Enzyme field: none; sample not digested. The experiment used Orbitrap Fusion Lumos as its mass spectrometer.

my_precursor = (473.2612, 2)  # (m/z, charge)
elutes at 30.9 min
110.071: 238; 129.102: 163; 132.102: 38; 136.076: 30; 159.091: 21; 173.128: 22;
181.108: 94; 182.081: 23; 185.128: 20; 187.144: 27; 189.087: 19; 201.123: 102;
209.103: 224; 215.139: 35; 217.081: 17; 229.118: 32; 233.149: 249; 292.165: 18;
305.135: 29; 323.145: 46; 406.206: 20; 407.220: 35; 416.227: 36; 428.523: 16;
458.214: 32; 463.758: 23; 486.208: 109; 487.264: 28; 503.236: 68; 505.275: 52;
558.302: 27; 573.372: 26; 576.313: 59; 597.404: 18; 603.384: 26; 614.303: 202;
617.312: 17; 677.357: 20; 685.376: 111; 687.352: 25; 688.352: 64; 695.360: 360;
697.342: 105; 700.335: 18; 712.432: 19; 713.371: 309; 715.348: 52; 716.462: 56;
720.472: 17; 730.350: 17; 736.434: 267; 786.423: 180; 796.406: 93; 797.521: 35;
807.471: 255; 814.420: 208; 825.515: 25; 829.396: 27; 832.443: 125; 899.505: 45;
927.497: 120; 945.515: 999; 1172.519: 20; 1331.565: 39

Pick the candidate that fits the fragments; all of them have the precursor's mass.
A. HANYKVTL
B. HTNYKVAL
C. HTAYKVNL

Option A: HANYKVTL. The counts of b and y ions that match are 8 for A, 2 for B and 2 for C.

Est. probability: 99%
Annotation:
- 110.071: immonium H
- 132.102: y1+
- 136.076: immonium Y
- 181.108: a2+
- 209.103: b2+
- 215.139: y2-H2O+
- 233.149: y2+
- 305.135: b3-H2O+
- 323.145: b3+
- 406.206: int NYK
- 458.214: a4+
- 486.208: b4+
- 505.275: int NYKV
- 614.303: b5+
- 685.376: a6+
- 695.360: b6-H2O+
- 713.371: b6+
- 786.423: a7+
- 796.406: b7-H2O+
- 814.420: b7+
- 945.515: prec+